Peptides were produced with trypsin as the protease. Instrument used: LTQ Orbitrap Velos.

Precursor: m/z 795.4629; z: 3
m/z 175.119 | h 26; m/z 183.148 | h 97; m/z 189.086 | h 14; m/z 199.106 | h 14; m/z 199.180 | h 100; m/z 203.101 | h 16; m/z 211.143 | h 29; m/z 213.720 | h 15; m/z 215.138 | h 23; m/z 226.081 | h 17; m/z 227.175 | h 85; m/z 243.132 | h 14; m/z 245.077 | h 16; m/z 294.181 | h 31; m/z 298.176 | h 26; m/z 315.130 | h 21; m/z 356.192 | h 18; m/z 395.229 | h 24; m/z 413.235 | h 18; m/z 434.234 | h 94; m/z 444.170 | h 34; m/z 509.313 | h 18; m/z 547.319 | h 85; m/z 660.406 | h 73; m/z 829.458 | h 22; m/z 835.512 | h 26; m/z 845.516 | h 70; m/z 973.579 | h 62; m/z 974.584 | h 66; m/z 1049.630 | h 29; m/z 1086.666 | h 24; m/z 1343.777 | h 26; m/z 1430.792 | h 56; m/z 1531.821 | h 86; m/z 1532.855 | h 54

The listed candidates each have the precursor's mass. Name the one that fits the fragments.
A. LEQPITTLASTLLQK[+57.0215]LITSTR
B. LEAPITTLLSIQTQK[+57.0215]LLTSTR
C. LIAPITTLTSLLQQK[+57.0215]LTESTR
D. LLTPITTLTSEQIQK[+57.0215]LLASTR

Select D (LLTPITTLTSEQIQK[+57.0215]LLASTR). The b and y ions that match come to 2 for A, 2 for B, 2 for C and 11 for D.

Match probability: 90%
Interpreted peaks: {"a_2": 199.18, "int. PI-CO": 183.15, "y_4": 434.23, "y_13": 1531.82, "b_2": 227.18, "y_5": 547.32, "y_6": 660.41, "y_7": 845.52, "y_8 iso1": 974.58, "y_8": 973.58, "y_12": 1430.79, "int. PI": 211.14, "y_1": 175.12, "y_11": 1343.78, "y_9": 1086.67, "int. LT": 215.14, "int. TT": 203.10, "int. TP": 199.11, "int. TS": 189.09}